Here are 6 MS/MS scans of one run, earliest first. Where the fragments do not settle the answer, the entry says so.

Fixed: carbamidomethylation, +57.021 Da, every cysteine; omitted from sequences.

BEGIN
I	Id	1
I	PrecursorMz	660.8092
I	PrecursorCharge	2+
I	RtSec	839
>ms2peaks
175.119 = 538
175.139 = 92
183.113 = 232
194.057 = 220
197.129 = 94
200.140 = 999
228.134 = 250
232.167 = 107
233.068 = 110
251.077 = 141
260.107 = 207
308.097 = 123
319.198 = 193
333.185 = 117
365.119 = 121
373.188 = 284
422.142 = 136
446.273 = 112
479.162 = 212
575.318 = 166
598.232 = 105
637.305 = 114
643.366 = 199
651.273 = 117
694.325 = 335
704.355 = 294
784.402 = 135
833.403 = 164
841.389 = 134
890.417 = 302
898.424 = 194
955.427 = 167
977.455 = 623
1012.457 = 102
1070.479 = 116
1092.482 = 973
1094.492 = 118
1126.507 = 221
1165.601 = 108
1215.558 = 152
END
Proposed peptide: NLDSGEEELASR with an M+1 precursor
Probability correct: 99%
Not ruled out: none in contention
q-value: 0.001; Observed mass: 1319.604 Da (M+1 peak)
Fragment matches: 175.119 is y1, 200.140 is a2, 228.134 is b2, 333.185 is y3, 446.273 is y4, 575.318 is y5, 704.355 is y6, 833.403 is y7, 890.417 is y8, 977.455 is y9, 1092.482 is y10

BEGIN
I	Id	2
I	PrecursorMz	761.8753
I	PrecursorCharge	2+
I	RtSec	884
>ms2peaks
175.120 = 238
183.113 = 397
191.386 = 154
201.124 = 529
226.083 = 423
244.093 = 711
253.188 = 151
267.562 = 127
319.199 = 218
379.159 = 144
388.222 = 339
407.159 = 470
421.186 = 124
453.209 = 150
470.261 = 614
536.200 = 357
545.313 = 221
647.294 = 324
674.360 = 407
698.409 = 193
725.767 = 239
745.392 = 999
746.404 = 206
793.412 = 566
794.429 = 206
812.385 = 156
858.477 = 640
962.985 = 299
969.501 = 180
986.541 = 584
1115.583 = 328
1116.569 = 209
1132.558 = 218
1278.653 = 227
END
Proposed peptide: N(deam)QYEQLAEQNRK with an M+1 precursor
Probability correct: 80%
Not ruled out: NQ(deam)YEQLAEQNRK with an M+1 precursor [5%]
Observed mass: 1521.736 Da (M+1 peak)
Fragment matches under the best match: 226.083 is b2-H2O, 244.093 is b2, 379.159 is a3, 407.159 is b3, 536.200 is b4, 545.313 is y4, 674.360 is y5, 745.392 is y6, 858.477 is y7, 969.501 is y8-NH3, 986.541 is y8, 1115.583 is y9, 1278.653 is y10

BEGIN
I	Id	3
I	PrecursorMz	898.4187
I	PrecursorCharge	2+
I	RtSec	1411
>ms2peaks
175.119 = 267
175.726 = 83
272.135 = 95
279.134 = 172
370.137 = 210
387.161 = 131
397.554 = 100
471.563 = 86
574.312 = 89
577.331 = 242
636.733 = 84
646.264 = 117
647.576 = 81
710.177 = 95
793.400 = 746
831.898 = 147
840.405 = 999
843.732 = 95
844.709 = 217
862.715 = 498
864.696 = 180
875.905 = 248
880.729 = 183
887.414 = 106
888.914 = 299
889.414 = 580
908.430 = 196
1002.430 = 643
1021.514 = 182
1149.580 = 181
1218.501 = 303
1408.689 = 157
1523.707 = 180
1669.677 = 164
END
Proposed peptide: DRDMQQLDSELTSTR with an M+1 precursor
Probability correct: 99%
Not ruled out: none in contention
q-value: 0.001; Observed mass: 1794.823 Da (M+1 peak)
Fragment matches: 175.119 is y1, 272.135 is b2, 370.137 is b3-NH3, 387.161 is b3, 577.331 is y5, 646.264 is b5, 793.400 is y7, 831.898 is y14-NH3^2, 840.405 is y14^2, 887.414 is b7, 888.914 is p-H2O^2, 889.414 is p-NH3^2, 908.430 is y8, 1002.430 is b8, 1021.514 is y9, 1149.580 is y10, 1218.501 is b10, 1408.689 is y12, 1523.707 is y13

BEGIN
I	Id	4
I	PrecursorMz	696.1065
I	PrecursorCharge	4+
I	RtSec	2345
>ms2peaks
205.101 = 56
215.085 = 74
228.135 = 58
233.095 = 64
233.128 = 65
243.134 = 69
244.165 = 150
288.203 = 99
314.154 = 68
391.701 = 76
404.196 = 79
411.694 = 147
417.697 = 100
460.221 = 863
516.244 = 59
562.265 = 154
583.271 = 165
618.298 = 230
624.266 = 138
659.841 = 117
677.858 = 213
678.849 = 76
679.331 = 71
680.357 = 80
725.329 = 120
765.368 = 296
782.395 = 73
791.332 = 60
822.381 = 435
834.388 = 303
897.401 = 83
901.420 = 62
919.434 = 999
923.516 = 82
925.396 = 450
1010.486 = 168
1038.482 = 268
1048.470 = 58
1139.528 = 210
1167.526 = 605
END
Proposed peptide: MTVVQAYIGDTHYHQIPSPDALVPK with an M+1 precursor
Probability correct: 35%
Not ruled out: none in contention
Observed mass: 2780.397 Da (M+1 peak)
Fragment matches: 205.101 is a2, 215.085 is b2-H2O, 233.095 is b2, 244.165 is y2, 314.154 is b3-H2O, 923.516 is y9

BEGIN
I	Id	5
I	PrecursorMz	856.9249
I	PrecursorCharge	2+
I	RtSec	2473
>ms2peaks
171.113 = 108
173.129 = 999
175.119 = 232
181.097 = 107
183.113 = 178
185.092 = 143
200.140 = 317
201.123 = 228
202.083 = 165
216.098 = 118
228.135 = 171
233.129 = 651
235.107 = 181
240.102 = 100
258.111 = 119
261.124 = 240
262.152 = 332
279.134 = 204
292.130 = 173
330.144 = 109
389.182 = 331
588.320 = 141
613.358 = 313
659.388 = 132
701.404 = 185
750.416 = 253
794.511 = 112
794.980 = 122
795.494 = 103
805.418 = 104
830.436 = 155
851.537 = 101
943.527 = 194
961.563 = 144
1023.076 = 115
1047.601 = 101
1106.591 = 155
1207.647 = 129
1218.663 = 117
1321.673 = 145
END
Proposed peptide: DFQNTYLELGGLGER with an M+1 precursor
Probability correct: 99%
Not ruled out: none in contention
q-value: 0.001; Observed mass: 1711.835 Da (M+1 peak)
Fragment matches: 175.119 is y1, 235.107 is a2, 588.320 is y6, 701.404 is y7, 830.436 is y8, 943.527 is y9, 1106.591 is y10, 1207.647 is y11, 1321.673 is y12

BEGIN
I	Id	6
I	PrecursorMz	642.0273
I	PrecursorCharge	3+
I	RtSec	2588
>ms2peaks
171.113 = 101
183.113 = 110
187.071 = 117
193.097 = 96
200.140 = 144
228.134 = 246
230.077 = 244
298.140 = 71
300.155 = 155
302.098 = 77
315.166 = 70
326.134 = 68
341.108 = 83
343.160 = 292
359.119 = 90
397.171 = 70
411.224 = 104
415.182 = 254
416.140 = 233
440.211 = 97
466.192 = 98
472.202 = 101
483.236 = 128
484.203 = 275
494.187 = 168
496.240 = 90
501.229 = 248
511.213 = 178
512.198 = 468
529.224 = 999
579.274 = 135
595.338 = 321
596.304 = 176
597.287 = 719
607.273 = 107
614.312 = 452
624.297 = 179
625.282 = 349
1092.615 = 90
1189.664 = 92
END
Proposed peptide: GYSLSLLPPALISGEHLR with an M+1 precursor
Probability correct: 45%
Not ruled out: none in contention
Observed mass: 1923.060 Da (M+1 peak)
Fragment matches: 193.097 is a2, 595.338 is y11^2, 1092.615 is y10, 1189.664 is y11

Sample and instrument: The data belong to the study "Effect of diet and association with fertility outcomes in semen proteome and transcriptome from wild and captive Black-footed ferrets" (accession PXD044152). Species sampled: Mustela nigripes. Proteolysis: trypsin.